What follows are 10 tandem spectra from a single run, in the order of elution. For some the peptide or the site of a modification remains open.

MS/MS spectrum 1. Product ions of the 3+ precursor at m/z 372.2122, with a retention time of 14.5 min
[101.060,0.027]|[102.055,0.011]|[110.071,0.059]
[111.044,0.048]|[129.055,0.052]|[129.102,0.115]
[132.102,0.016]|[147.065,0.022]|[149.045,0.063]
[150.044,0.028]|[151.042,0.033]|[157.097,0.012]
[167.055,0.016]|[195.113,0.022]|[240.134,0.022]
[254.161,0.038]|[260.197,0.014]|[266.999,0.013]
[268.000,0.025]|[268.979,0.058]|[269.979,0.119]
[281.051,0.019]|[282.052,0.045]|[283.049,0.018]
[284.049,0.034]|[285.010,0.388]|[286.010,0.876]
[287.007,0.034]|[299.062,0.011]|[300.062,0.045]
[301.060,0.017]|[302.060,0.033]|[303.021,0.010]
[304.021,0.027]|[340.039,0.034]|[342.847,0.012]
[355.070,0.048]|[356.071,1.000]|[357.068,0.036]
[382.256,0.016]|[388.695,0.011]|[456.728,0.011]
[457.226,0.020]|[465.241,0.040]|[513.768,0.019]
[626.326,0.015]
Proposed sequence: RPKEDTQKL
Confidence in the match: 0.90
Peak annotations: 132.102 = y1; 260.197 = y2; 254.161 = b2; 382.256 = b3; 626.326 = b5; 102.055 = imm. E

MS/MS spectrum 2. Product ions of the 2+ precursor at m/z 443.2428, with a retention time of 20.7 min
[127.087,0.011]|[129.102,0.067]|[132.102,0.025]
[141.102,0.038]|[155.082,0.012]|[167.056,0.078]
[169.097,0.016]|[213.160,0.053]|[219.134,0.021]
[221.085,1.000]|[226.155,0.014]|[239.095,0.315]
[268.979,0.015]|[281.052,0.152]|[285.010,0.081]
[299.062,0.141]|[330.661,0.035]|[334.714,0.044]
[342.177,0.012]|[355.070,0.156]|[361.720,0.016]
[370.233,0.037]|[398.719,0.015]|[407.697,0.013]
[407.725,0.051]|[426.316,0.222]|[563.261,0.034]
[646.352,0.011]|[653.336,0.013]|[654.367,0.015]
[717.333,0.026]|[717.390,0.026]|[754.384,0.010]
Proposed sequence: APAKNGAGSL
Confidence in the match: 0.85
Lower-ranked matches: another sequence or form - 0.15
Peak annotations: 132.102 = y1; 219.134 = y2; 646.352 = y7; 717.390 = y8; 407.725 = y9^2+; 169.097 = b2; 754.384 = b9; 398.719 = y9-H2O^2+; 141.102 = a2

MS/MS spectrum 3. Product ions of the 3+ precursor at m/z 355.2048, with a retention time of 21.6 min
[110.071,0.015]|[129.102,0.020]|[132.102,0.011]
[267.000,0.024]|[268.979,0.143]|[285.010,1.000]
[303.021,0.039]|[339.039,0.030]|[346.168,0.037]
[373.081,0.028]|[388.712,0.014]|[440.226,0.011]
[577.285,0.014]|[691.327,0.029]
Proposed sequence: unassigned

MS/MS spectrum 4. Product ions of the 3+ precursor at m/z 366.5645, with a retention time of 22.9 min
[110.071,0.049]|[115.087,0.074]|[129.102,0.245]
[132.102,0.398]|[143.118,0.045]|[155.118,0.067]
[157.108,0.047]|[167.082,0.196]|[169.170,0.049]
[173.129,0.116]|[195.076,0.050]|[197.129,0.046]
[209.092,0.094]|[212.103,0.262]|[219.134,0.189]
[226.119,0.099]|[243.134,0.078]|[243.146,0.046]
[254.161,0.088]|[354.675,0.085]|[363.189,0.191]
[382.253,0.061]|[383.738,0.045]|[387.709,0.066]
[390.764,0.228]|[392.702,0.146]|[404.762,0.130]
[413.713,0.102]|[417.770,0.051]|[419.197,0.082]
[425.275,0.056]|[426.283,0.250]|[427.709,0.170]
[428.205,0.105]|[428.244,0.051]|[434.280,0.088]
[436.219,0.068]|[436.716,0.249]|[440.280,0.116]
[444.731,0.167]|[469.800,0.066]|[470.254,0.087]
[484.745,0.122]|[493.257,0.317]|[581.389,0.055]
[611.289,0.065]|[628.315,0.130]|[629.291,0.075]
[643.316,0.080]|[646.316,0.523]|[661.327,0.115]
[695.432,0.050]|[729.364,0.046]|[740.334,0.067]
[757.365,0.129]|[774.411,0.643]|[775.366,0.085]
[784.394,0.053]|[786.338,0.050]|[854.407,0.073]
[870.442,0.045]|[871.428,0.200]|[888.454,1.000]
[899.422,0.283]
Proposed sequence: RPKAKGGLASL
Confidence in the match: 0.90
Peak annotations: 132.102 = y1; 219.134 = y2; 254.161 = b2; 382.253 = b3; 581.389 = b5; 695.432 = b7; 404.762 = b8^2+; 440.280 = b9^2+

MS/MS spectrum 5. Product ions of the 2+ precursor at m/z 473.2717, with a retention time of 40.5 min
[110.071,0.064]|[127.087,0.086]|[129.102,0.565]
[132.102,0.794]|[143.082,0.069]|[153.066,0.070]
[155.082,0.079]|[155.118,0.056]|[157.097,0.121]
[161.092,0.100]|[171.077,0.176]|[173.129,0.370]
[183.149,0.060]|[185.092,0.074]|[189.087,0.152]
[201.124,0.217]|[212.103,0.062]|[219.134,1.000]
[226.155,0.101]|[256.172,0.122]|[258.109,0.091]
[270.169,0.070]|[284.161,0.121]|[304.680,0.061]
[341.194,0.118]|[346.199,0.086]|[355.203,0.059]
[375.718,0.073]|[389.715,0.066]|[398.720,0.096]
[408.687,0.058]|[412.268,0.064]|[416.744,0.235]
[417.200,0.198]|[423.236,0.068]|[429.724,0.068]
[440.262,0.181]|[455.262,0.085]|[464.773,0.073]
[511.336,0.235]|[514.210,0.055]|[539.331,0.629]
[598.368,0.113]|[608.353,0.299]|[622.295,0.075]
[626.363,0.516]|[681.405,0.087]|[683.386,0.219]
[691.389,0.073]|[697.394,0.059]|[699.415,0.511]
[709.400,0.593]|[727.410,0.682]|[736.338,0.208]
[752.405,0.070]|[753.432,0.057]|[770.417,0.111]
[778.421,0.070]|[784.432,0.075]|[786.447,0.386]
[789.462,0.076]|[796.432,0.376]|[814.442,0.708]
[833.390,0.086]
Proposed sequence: SPRVVSTSL
Confidence in the match: 0.99
Peak annotations: 132.102 = y1; 219.134 = y2; 185.092 = b2; 341.194 = b3; 440.262 = b4; 539.331 = b5; 270.169 = b5^2+; 626.363 = b6; 727.410 = b7; 814.442 = b8; 201.124 = y2-H2O; 423.236 = b4-NH3; 608.353 = b6-H2O; 304.680 = b6-H2O^2+; 709.400 = b7-H2O; 355.203 = b7-H2O^2+; 796.432 = b8-H2O; 398.720 = b8-H2O^2+; 157.097 = a2; 412.268 = a4; 511.336 = a5; 598.368 = a6; 699.415 = a7; 786.447 = a8; 161.092 = int(ST-CO); 171.077 = int(ST-H2O); 189.087 = int(ST)

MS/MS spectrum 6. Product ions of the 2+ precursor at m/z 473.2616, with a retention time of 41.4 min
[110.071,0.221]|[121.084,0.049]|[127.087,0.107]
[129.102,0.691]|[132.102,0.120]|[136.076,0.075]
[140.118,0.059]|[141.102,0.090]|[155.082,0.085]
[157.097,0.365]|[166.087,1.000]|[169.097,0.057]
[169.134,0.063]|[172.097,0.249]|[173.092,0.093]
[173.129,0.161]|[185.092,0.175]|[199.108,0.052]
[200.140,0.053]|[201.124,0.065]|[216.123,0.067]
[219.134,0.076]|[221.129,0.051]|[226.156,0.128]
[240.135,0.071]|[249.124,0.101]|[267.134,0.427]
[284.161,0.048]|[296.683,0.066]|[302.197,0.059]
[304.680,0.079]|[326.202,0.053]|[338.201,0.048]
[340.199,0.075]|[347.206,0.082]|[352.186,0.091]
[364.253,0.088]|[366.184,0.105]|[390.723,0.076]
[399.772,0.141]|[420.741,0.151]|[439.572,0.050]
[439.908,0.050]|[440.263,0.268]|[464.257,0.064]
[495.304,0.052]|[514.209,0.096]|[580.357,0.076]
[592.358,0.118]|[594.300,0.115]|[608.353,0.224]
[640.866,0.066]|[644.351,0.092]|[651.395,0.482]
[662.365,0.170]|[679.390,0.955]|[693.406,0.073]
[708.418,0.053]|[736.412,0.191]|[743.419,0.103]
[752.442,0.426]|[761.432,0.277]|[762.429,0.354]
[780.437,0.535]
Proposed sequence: SPVRPAATF
Confidence in the match: 0.99
Peak annotations: 166.087 = y1; 267.134 = y2; 662.365 = y6; 761.432 = y7; 185.092 = b2; 284.161 = b3; 440.263 = b4; 608.353 = b6; 304.680 = b6^2+; 679.390 = b7; 340.199 = b7^2+; 780.437 = b8; 390.723 = b8^2+; 249.124 = y2-H2O; 644.351 = y6-H2O; 743.419 = y7-H2O; 420.741 = y8-H2O^2+; 762.429 = b8-H2O; 157.097 = a2; 580.357 = a6; 651.395 = a7; 752.442 = a8; 464.257 = precursor-H2O^2+; 141.102 = int(PA-CO); 155.082 = int(AT-H2O); 169.097 = int(PA); 173.092 = int(AT); 240.135 = int(PAA); 592.358 = int(PVRPAA)

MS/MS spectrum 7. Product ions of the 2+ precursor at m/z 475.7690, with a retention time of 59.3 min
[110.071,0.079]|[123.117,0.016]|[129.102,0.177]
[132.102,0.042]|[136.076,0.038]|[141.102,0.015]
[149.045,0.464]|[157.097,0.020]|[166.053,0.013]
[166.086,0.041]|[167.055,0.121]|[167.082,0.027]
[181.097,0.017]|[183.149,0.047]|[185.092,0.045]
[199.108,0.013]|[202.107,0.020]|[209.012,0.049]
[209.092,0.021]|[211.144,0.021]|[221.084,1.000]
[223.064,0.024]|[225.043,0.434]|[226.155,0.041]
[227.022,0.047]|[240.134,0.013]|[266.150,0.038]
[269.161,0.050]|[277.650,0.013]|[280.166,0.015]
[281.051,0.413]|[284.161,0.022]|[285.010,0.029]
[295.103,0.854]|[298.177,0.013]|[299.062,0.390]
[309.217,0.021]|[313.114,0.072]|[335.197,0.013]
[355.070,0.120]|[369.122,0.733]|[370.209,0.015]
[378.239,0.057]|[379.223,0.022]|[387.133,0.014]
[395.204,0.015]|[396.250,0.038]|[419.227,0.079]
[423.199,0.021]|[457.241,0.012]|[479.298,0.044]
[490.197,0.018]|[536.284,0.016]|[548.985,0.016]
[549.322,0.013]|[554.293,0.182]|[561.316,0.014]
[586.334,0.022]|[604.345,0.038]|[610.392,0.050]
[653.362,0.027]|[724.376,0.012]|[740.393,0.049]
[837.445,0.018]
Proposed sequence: LPSVPSTHL
Confidence in the match: 0.90
Peak annotations: 132.102 = y1; 269.161 = y2; 370.209 = y3; 457.241 = y4; 554.293 = y5; 277.650 = y5^2+; 653.362 = y6; 740.393 = y7; 837.445 = y8; 419.227 = y8^2+; 211.144 = b2; 298.177 = b3; 536.284 = y5-H2O; 280.166 = b3-H2O; 183.149 = a2; 110.071 = imm. H

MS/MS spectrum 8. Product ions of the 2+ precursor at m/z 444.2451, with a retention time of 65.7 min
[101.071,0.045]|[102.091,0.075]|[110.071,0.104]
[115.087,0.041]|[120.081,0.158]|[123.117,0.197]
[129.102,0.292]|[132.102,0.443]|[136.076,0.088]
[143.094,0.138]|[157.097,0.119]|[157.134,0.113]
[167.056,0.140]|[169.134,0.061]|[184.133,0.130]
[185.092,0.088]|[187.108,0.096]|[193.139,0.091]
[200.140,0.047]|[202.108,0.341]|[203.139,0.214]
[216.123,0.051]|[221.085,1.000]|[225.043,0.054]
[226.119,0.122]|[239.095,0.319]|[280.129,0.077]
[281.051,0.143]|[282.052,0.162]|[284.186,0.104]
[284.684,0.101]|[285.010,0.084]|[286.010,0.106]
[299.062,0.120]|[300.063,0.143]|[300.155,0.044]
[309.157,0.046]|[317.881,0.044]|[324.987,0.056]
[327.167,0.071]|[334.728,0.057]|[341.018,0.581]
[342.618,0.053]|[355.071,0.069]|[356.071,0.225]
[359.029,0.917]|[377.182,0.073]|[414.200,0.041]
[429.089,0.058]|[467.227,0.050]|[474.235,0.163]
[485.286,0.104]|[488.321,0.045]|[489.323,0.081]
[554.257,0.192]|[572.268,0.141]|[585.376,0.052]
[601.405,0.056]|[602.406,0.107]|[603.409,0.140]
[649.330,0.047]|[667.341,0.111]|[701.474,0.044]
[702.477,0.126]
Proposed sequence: SPQTGTLAL
Confidence in the match: 0.90
Peak annotations: 132.102 = y1; 203.139 = y2; 185.092 = b2; 414.200 = b4; 572.268 = b6; 554.257 = b6-H2O; 667.341 = b7-H2O; 157.097 = a2; 101.071 = imm. Q

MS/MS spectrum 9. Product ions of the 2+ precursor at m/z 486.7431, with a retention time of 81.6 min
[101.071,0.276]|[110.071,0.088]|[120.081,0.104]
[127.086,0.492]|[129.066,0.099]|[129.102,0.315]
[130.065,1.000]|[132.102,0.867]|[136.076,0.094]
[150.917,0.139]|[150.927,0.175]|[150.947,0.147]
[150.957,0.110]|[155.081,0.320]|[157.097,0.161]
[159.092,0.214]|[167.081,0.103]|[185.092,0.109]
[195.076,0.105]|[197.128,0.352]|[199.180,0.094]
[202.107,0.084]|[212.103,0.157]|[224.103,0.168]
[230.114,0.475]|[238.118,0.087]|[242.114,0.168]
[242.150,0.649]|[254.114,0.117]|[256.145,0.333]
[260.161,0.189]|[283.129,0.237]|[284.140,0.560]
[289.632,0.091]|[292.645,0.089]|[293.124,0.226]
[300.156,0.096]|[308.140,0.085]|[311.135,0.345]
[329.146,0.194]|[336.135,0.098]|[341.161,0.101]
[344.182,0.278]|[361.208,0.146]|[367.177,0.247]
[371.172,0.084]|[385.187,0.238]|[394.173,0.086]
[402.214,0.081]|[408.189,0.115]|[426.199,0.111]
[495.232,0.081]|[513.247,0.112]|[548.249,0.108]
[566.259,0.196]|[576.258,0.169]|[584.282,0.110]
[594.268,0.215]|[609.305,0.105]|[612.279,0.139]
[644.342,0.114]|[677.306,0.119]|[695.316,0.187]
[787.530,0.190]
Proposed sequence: GPSSPWTQL
Confidence in the match: 0.99
Peak annotations: 132.102 = y1; 260.161 = y2; 361.208 = y3; 644.342 = y5; 155.081 = b2; 242.114 = b3; 329.146 = b4; 426.199 = b5; 612.279 = b6; 242.150 = y2-H2O; 344.182 = y3-NH3; 224.103 = b3-H2O; 311.135 = b4-H2O; 408.189 = b5-H2O; 594.268 = b6-H2O; 695.316 = b7-H2O; 127.086 = a2; 584.282 = a6; 367.177 = int(PWT-H2O); 371.172 = int(SPW); 385.187 = int(PWT); 513.247 = int(PWTQ); 101.071 = imm. Q; 159.092 = imm. W

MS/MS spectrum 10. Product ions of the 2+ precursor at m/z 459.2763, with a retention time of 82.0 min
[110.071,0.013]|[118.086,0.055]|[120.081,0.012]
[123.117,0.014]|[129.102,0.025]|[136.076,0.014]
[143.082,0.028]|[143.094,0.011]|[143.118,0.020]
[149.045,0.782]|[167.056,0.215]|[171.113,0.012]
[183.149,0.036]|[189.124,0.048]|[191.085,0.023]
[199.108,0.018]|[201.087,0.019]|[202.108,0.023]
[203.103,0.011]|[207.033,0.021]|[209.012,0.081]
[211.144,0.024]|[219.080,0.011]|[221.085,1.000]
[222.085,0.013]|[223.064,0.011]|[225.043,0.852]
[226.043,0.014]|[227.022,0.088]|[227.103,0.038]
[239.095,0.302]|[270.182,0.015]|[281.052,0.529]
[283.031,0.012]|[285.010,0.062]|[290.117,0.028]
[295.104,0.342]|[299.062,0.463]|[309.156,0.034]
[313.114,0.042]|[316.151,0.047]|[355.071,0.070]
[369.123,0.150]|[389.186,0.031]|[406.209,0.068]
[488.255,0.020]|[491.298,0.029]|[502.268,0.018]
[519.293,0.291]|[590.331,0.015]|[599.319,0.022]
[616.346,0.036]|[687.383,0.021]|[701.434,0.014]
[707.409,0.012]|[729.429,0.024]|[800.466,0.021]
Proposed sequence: IPPPNPLAV
Confidence in the match: 0.90
Peak annotations: 118.086 = y1; 189.124 = y2; 707.409 = y7; 211.144 = b2; 519.293 = b5; 616.346 = b6; 729.429 = b7; 800.466 = b8; 171.113 = y2-H2O; 502.268 = b5-NH3; 599.319 = b6-NH3; 183.149 = a2; 491.298 = a5; 701.434 = a7

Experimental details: Taxon: Homo sapiens. The study asks whether HLA class I presents immunogenic cryptic peptides from noncoding genomic regions in ovarian cancer. HLA-I immunopeptidomics combined with RNA sequencing was applied to five metastatic ovarian tumors, and prioritized cryptic peptides were tested for stimulation of autologous CD8+ T cells. The peptides went into the measurement without being digested by a protease. Recorded with HCD fragmentation (instrument: Orbitrap Eclipse).